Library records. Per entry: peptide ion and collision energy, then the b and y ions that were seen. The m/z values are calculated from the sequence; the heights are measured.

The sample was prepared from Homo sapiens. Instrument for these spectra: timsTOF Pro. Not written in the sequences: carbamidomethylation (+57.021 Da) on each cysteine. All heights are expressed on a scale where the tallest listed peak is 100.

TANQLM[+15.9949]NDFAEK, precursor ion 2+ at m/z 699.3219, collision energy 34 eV
```text
276.155 (rel. int. 30) "y2";
287.135 (rel. int. 45) "b3";
347.193 (rel. int. 75) "y3";
415.194 (rel. int. 58) "b4";
494.261 (rel. int. 58) "y4";
528.278 (rel. int. 54) "b5";
609.288 (rel. int. 40) "y5";
675.313 (rel. int. 9) "b6";
723.331 (rel. int. 54) "y6";
789.356 (rel. int. 57) "b7";
870.366 (rel. int. 100) "y7";
904.383 (rel. int. 48) "b8";
983.450 (rel. int. 99) "y8";
1111.509 (rel. int. 33) "y9";
1122.488 (rel. int. 22) "b10";
1225.552 (rel. int. 31) "y10";
1251.531 (rel. int. 18) "b11"
```

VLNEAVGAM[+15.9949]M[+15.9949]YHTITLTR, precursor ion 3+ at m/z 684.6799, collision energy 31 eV
```text
213.160 (rel. int. 56) "b2";
327.203 (rel. int. 63) "b3";
389.251 (rel. int. 24) "y3";
421.248 (rel. int. 55) "y7^2";
456.245 (rel. int. 24) "b4";
490.298 (rel. int. 48) "y4";
527.282 (rel. int. 58) "b5";
603.382 (rel. int. 38) "y5";
626.351 (rel. int. 41) "b6";
649.815 (rel. int. 41) "y10^2";
683.372 (rel. int. 35) "b7";
685.334 (rel. int. 58) "y11^2";
704.430 (rel. int. 48) "y6";
713.844 (rel. int. 100) "y12^2";
754.409 (rel. int. 31) "b8";
763.379 (rel. int. 65) "y13^2";
798.897 (rel. int. 55) "y14^2";
841.489 (rel. int. 14) "y7";
863.419 (rel. int. 57) "y15^2";
888.937 (rel. int. 27) "b16^2";
920.440 (rel. int. 57) "y16^2";
976.982 (rel. int. 38) "y17^2";
1004.552 (rel. int. 29) "y8";
1426.682 (rel. int. 30) "y12"
```

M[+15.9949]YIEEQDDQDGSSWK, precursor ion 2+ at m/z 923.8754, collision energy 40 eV
```text
311.106 (rel. int. 38) "b2";
333.192 (rel. int. 33) "y2";
420.224 (rel. int. 39) "y3";
424.190 (rel. int. 100) "b3";
507.256 (rel. int. 33) "y4";
553.233 (rel. int. 42) "b4";
564.278 (rel. int. 44) "y5";
679.305 (rel. int. 30) "y6";
682.275 (rel. int. 26) "b5";
807.363 (rel. int. 22) "y7";
810.334 (rel. int. 46) "b6";
922.390 (rel. int. 16) "y8";
925.361 (rel. int. 38) "b7";
1037.417 (rel. int. 5) "y9";
1165.476 (rel. int. 16) "y10";
1283.473 (rel. int. 25) "b10";
1294.518 (rel. int. 34) "y11";
1423.561 (rel. int. 41) "y12";
1536.645 (rel. int. 20) "y13"
```

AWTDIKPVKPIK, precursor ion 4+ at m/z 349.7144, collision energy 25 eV
```text
260.197 (rel. int. 37) "y2";
341.237 (rel. int. 19) "y6^2";
357.250 (rel. int. 79) "y3";
485.345 (rel. int. 100) "y4";
584.413 (rel. int. 25) "y5";
681.466 (rel. int. 54) "y6";
809.561 (rel. int. 14) "y7";
1037.672 (rel. int. 19) "y9"
```

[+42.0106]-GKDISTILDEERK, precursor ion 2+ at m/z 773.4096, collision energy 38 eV
```text
228.134 (rel. int. 19) "b2";
303.214 (rel. int. 6) "y2";
343.161 (rel. int. 100) "b3";
432.257 (rel. int. 13) "y3";
456.245 (rel. int. 8) "b4";
543.277 (rel. int. 3) "b5";
561.299 (rel. int. 26) "y4";
644.325 (rel. int. 18) "b6";
676.326 (rel. int. 43) "y5";
757.409 (rel. int. 18) "b7";
789.410 (rel. int. 43) "y6";
870.493 (rel. int. 14) "b8";
902.494 (rel. int. 24) "y7";
985.520 (rel. int. 15) "b9";
1003.542 (rel. int. 3) "y8";
1090.574 (rel. int. 12) "y9";
1203.658 (rel. int. 4) "y10";
1318.685 (rel. int. 12) "y11"
```